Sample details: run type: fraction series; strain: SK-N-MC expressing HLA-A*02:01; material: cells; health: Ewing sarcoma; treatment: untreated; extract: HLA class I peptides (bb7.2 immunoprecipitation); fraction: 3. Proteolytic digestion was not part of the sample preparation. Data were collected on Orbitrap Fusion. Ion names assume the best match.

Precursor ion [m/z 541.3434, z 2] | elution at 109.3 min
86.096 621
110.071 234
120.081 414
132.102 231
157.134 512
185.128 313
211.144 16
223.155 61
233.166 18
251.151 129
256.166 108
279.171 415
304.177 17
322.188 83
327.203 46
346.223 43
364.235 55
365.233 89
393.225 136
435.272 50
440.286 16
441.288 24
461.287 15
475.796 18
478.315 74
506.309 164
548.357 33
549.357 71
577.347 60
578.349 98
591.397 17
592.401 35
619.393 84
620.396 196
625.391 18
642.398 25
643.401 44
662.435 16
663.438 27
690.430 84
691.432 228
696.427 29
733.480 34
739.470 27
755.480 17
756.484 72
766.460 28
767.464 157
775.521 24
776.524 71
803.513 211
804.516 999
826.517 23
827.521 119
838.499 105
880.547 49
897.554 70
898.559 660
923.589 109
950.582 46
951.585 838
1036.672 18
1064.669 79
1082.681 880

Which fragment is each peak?
y1: 132.102
y2: 279.171
y5: 642.398
y6: 755.480
b3: 327.203
b4: 440.286
b6: 690.430
b7: 803.513
b8: 950.582
b8++: 475.796
a6: 662.435
a7: 775.521
internal LIH: 364.235
imm(L/I): 86.096
imm(H): 110.071
imm(F): 120.081

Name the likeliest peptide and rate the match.
- LVNLIHLFI [0.98]

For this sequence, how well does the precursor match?
The calculated m/z is 541.3421, so the error is +2.5 ppm.